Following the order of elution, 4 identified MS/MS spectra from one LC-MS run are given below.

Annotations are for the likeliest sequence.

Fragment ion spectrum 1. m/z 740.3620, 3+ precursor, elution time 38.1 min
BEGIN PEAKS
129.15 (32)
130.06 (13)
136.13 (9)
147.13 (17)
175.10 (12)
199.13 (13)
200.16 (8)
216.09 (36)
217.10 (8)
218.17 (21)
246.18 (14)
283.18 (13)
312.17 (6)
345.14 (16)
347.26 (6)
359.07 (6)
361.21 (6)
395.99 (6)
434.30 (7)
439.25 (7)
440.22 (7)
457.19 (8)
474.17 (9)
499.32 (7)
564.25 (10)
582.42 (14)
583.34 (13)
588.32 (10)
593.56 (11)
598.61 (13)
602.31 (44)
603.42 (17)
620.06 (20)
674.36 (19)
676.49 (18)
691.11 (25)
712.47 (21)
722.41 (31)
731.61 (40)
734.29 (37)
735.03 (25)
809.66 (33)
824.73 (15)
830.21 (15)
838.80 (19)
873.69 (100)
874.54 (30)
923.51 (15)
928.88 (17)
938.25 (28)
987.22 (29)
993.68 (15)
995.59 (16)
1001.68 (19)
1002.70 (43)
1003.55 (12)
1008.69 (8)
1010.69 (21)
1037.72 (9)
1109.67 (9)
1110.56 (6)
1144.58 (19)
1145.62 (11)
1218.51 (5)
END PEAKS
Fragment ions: 147.13 = y1, 218.17 = y2, 347.26 = y3, 434.30 = y4, 602.31 = y6, 359.07 = y7²⁺, 830.21 = y8, 824.73 = y15²⁺, 873.69 = y16²⁺, 938.25 = y17²⁺, 1002.70 = y18²⁺, 216.09 = b2, 345.14 = b3, 474.17 = b4, 809.66 = b14²⁺, 1001.68 = b18²⁺, 129.15 = y1-H2O, 199.13 = b2-NH3, 457.19 = b4-NH3, 734.29 = p-H2O³⁺, 603.42 = y6+i
ID: SQEEPGKGSFWRIDPASEAK - very high, 99%
Mods: none; Precursor mass error: -0.6 ppm; Bond coverage: 11 of 19; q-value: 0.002; Protein: Forkhead box protein K1 (FOXK1, P85037)

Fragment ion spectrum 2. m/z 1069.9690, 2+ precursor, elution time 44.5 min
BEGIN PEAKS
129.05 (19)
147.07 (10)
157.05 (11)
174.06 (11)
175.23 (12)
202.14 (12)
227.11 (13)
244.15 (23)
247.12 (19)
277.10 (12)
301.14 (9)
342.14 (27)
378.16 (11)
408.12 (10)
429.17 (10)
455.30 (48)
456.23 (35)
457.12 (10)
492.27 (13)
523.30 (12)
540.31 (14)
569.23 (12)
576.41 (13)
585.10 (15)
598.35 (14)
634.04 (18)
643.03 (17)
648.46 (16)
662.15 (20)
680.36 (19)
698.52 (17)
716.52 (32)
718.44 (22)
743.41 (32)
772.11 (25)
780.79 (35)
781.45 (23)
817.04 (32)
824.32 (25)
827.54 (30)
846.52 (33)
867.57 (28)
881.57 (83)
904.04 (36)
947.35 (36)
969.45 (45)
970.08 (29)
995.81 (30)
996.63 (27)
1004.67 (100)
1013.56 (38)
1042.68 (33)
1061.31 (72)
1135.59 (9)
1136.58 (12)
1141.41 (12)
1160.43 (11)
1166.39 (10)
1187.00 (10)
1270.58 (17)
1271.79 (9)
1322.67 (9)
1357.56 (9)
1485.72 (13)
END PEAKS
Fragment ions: 247.12 = y2, 378.16 = y3, 969.45 = y17²⁺, 202.14 = b2, 827.54 = b7, 1141.41 = b11, 1270.58 = b12, 1357.56 = b13, 1485.72 = b14, 743.41 = b14²⁺, 817.04 = b15²⁺, 1004.67 = b18²⁺, 1166.39 = y10-H2O, 174.06 = a2, 881.57 = b16²⁺ or b8-NH3, 1061.31 = p-H2O²⁺
ID: NSPEDKRAGGEESQFEMDI - very high, 99%
Mods: none; Precursor mass error: +0.6 ppm; Bond coverage: 10 of 18; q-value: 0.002; Protein: Eukaryotic translation initiation factor 4E-binding protein 1 (EIF4EBP1, Q13541)

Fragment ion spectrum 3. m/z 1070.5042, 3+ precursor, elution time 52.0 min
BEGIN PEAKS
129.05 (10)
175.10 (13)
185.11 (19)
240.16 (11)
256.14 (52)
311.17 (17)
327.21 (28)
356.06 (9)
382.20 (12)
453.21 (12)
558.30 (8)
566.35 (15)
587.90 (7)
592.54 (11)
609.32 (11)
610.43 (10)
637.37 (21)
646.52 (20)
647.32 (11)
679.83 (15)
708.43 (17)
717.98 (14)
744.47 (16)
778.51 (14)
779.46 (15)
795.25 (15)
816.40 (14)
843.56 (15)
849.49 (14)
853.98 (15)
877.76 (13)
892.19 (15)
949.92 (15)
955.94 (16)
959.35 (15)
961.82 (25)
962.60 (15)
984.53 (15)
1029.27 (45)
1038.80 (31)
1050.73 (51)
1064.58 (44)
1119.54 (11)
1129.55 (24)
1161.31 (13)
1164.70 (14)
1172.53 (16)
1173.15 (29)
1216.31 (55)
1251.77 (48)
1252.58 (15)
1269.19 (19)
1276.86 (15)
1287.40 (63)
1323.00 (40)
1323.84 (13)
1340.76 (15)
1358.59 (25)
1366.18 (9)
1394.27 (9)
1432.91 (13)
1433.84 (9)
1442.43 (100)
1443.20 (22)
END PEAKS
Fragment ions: 175.10 = y1, 646.52 = y5, 1358.59 = y12, 679.83 = y12²⁺, 1029.27 = y20²⁺, 1172.53 = y23²⁺, 1216.31 = y24²⁺, 1251.77 = y25²⁺, 1287.40 = y26²⁺, 1323.00 = y27²⁺, 1442.43 = y30²⁺, 961.82 = y30³⁺, 185.11 = b2, 256.14 = b3, 327.21 = b4, 566.35 = b7, 637.37 = b8, 708.43 = b9, 779.46 = b10, 1161.31 = b27²⁺, 744.47 = y13²⁺ or y6-NH3, 647.32 = y5+i
ID: [+42.0106]-AAAAPAAAAASSEAPAASATAEPEAGDQDSREVR - high, 90%
Mods: acetylation on the N-terminus; Precursor mass error: +1.2 ppm; Bond coverage: 13 of 33; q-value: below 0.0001; Protein: Ras GTPase-activating protein 2 (RASA2, Q15283)

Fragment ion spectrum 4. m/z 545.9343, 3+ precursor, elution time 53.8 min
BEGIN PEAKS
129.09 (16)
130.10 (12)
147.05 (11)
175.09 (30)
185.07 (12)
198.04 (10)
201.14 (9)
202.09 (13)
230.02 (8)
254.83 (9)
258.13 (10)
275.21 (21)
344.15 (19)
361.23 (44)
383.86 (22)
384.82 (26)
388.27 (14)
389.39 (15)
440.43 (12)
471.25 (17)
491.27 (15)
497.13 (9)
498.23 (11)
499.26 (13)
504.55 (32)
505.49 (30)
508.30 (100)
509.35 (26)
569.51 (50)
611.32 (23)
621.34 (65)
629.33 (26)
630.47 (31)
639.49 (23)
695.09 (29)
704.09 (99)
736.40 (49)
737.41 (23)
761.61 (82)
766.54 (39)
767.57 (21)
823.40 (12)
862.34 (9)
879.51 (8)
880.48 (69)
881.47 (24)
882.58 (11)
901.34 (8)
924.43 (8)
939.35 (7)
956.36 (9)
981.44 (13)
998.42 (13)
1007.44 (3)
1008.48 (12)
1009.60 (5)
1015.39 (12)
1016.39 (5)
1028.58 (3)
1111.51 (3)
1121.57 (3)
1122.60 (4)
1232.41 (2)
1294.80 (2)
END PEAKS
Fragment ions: 175.09 = y1, 361.23 = y2, 508.30 = y3, 254.83 = y3²⁺, 621.34 = y4, 736.40 = y5, 823.40 = y6, 880.48 = y7, 1008.48 = y8, 504.55 = y8²⁺, 1121.57 = y9, 639.49 = y10²⁺, 704.09 = y11²⁺, 761.61 = y12²⁺, 230.02 = b2, 258.13 = b4²⁺, 1015.39 = b9, 344.15 = y2-NH3, 491.27 = y3-NH3, 630.47 = y10-H2O²⁺, 695.09 = y11-H2O²⁺, 498.23 = b4-NH3, 611.32 = b5-NH3, 998.42 = b9-NH3, 499.26 = b9-H2O²⁺, 1111.51 = b10-NH3, 629.33 = b11-H2O²⁺, 202.09 = a2, 509.35 = y3+i, 737.41 = y5+i, 881.47 = y7+i, 1009.60 = y8+i, 1016.39 = b9+i
ID: NDERLQGSDLFWR - very high, 99%
Mods: none; Precursor mass error: +0.6 ppm; Bond coverage: 12 of 12; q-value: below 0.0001; Protein: Nucleolar protein 8 (NOL8, Q76FK4)

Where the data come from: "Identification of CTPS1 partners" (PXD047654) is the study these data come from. The analysed material came from Homo sapiens. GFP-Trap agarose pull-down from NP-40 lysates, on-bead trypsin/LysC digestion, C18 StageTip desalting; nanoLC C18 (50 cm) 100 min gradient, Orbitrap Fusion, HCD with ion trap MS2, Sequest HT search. Sample conditions: strain: HEK293T; material: cells; extract: GFP-Trap immunoprecipitate, on-bead tryptic digest. The protease used was trypsin. Fragmentation: HCD; instrument: Orbitrap Fusion. Expect fragment mass errors of up to 0.5 m/z.